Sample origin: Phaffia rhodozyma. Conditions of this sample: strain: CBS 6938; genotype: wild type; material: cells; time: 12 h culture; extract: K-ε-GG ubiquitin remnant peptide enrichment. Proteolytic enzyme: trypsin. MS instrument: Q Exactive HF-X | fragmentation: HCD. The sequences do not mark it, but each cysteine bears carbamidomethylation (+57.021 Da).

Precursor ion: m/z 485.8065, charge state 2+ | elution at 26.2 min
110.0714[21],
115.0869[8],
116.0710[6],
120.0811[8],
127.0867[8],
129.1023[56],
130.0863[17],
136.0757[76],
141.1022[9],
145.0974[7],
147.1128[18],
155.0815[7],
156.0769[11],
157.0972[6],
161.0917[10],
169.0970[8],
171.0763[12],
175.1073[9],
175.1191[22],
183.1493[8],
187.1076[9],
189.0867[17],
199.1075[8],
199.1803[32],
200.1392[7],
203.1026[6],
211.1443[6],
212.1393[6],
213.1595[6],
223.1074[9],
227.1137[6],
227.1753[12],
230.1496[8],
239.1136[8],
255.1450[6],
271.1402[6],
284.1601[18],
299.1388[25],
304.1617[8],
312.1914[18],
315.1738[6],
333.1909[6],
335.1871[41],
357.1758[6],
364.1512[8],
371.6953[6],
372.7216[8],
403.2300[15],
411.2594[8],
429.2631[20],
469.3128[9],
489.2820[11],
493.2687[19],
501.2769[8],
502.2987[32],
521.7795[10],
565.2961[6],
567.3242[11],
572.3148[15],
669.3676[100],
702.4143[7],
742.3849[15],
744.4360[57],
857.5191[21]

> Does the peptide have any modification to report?
Yes. Present: a diglycine remnant of ubiquitin on K3.

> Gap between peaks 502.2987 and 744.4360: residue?
Gap of 242.1373 observed, consistent with residue mass 242.1379 for lysine (K) with a diglycine remnant of ubiquitin.

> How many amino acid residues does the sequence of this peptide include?
7 amino acid residues.

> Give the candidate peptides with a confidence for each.
- ILK[GG]VVER (99%)

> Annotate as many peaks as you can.
  175.1191 y1
  199.1803 a2
  227.1753 b2
  304.1617 y2
  372.7216 y5²⁺
  403.2300 y3
  429.2631 y6²⁺
  469.3128 b3
  502.2987 y4
  744.4360 y5
  857.5191 y6

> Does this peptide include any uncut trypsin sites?
The peptide contains none.

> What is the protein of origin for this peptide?
Acetyl CoA carboxylase (A0A0F7SL53), residues 859 to 865.